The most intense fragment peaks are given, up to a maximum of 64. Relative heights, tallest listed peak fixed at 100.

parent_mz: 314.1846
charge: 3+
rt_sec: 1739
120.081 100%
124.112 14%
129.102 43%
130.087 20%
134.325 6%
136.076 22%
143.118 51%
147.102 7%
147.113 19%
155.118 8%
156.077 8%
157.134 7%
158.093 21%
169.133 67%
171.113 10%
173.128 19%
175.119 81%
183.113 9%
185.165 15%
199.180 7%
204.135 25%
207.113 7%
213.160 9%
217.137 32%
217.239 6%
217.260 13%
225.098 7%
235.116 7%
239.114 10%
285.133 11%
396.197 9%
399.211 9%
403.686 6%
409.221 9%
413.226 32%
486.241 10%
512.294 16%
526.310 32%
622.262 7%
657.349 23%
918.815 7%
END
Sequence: AVLMITHR
Match probability: 0.99
Other possibilities: none in contention
Modifications: none | Formula: C41H73N13O10S | Mass error: -0.5 ppm | Bond coverage: 5 of 7 | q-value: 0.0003 | Species: Proteus mirabilis | Neutral mass: 939.532 Da | Order not shown by the fragments: A1-V2, T6-H7
Ions assigned:
| m/z | ion |
|---|---|
| 175.119 | y1 |
| 413.226 | y3 |
| 526.310 | y4 |
| 657.349 | y5 |
| 171.113 | b2 |
| 158.093 | y1-NH3 |
| 396.197 | y3-NH3 |
| 143.118 | a2 |

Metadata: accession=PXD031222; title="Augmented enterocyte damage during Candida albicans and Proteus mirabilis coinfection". The study's record names Candida albicans and Proteus mirabilis HI4320. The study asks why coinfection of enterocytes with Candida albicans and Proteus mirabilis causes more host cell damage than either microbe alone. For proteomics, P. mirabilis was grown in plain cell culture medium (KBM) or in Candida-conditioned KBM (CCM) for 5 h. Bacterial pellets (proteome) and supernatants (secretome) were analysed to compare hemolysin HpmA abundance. Sample details: strain: HI4320; medium: KBM cell culture medium; treatment: none (unconditioned medium); time: 5 h. Digest: trypsin. The peptides were measured on Q Exactive HF.